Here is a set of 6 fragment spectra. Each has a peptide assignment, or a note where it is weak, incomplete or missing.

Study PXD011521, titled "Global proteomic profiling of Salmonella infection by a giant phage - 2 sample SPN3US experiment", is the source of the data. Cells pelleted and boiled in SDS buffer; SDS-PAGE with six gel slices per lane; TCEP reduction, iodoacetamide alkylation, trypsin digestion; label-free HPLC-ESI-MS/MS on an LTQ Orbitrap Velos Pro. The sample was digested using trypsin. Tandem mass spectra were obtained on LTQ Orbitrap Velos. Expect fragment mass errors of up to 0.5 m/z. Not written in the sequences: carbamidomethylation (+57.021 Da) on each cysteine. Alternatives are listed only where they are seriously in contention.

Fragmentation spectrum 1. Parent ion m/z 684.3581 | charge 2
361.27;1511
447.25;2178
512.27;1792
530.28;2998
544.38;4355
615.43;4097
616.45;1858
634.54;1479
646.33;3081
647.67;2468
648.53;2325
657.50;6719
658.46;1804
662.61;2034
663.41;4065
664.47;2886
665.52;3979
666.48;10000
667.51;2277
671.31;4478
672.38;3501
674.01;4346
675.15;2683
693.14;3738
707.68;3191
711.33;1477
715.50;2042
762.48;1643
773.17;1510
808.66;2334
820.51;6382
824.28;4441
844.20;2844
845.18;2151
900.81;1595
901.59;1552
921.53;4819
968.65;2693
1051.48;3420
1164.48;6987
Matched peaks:
544.38: y5
657.50: y6 +I
820.51: y7 +Y
921.53: y8 +T
512.27: y9^2 +T
447.25: b4
711.33: b6 +TY
824.28: b7 +I
1051.48: b9 +NI
1164.48: b10 +I
530.28: b5-H2O
658.46: y6 iso1
Best candidate: (pyro)-QYATTYINIIGK - firm, 99%
Molecular formula: C64H98N14O19 | Theoretical neutral mass: 1366.7133 Da | Observed mass: 1366.702 Da

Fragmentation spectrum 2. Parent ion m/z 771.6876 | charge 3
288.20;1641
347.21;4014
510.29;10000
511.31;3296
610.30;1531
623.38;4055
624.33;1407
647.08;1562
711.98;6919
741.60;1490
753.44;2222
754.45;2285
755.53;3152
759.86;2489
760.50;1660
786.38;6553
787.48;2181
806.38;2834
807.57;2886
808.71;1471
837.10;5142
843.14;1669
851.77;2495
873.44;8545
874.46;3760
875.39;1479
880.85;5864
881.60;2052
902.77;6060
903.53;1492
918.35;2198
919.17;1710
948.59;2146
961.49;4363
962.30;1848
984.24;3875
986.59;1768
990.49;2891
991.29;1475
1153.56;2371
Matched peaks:
347.21: y3 +GDR
510.29: y4 +Y
623.38: y5 +L
786.38: y6 +Y
873.44: y7 +S
986.59: y8 +L
754.45: y13^2
610.30: b5
806.38: b7 +PV
1153.56: b10 +SFI
902.77: b16^2
984.24: b17^2 +Y
711.98: b13-H2O^2
755.53: b14-H2O^2
837.10: b15-H2O^2
511.31: y4 iso1
624.33: y5 iso1
787.48: y6 iso1
874.46: y7 iso1
Best candidate: YEDDSPVSFISSLSYLYGDR - good, 90%
Molecular formula: C104H149N23O37 | Theoretical neutral mass: 2312.0485 Da | Observed mass: 2312.041 Da

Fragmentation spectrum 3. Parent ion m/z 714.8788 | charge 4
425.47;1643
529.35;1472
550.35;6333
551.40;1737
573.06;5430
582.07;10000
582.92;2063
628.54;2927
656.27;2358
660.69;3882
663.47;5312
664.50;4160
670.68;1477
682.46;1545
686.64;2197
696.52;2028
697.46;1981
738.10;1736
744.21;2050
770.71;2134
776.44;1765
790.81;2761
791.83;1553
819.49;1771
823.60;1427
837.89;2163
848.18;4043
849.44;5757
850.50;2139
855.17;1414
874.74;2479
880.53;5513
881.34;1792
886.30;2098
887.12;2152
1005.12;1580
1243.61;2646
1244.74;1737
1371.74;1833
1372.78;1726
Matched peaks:
550.35: y5
663.47: y6 +L
849.44: y7 +W
425.47: y7^2
582.07: y10^2 +PSE
886.30: y23^3
529.35: b5
1243.61: b11
1371.74: b12 +K
686.64: b12^2
848.18: b15^2 +PIL
855.17: y15-H2O^2
551.40: y5 iso1
850.50: y7 iso1
1244.74: b11 iso1
1372.78: b12 iso1
Best candidate: SLQEAVMEEIIKPILPSEWLNTSTK - good, 90%
Molecular formula: C128H210N30O41S | Theoretical neutral mass: 2855.4990 Da | Observed mass: 2855.486 Da

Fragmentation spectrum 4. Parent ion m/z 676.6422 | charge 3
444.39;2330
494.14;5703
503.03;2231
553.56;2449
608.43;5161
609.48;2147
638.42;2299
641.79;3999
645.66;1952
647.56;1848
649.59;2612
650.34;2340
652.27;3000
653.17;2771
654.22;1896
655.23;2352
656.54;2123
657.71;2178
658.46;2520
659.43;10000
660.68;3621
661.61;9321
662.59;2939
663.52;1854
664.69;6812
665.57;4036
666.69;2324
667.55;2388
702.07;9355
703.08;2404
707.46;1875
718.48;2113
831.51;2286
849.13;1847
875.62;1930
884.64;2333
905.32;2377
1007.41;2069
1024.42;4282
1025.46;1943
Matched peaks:
608.43: y5
707.46: y6 +V
1024.42: y9 +TDT
905.32: b8
503.03: b9^2 +V
661.61: b12^2 +TDT
849.13: b15^2 +VEM(ox)
652.27: b12-H2O^2
702.07: b13-H2O^2
553.56: b10^2 or y10-H2O^2
609.48: y5 iso1
1025.46: y9 iso1
Best candidate: NM(ox)SIVENTVTDTVEM(ox)ANK - tentative, 60%
Observed mass: 2026.905 Da

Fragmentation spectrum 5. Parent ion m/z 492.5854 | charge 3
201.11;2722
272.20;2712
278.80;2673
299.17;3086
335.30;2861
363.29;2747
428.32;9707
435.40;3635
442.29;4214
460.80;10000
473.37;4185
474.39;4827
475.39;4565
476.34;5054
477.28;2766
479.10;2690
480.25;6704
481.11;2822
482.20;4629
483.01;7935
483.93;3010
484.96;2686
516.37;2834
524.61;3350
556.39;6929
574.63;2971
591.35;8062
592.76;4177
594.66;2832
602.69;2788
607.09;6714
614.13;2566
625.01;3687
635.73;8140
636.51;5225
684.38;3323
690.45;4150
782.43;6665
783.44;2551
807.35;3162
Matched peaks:
272.20: y2 +PR
428.32: y4 +GV
556.39: y5 +Q
278.80: y5^2
335.30: y6^2 +L
782.43: y7 +L
435.40: y8^2 +S
607.09: b5
807.35: b7 +SL
460.80: b8^2 +L
524.61: b9^2 +Q
602.69: b11^2 +GV
783.44: y7 iso1
Best candidate: DNYDVSLLQGVPR - firm, 99%
Molecular formula: C64H102N18O22 | Theoretical neutral mass: 1474.7416 Da | Observed mass: 1474.734 Da

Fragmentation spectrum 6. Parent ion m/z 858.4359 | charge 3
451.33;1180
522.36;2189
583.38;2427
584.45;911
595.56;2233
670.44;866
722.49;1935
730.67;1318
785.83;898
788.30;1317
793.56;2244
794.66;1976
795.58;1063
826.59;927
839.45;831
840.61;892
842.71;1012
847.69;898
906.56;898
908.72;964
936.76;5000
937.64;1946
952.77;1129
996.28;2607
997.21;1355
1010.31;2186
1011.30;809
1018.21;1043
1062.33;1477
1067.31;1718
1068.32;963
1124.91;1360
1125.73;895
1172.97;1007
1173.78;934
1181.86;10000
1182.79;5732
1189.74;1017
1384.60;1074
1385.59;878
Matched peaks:
451.33: y3 +IYR
522.36: y4 +A
722.49: y6 +SL
793.56: y7 +A
906.56: y8 +I
1189.74: y10 +PW
595.56: y10^2
839.45: y14^2
952.77: y16^2 +PE
996.28: y17^2 +S
583.38: b6
670.44: b7 +S
1384.60: b13
1062.33: b20^2
584.45: b6 iso1
1385.59: b13 iso1
Best candidate: TVPEGVSPEQSWSPWIASLAIYR - good, 90%
Molecular formula: C119H177N29O35 | Theoretical neutral mass: 2572.2962 Da | Observed mass: 2572.286 Da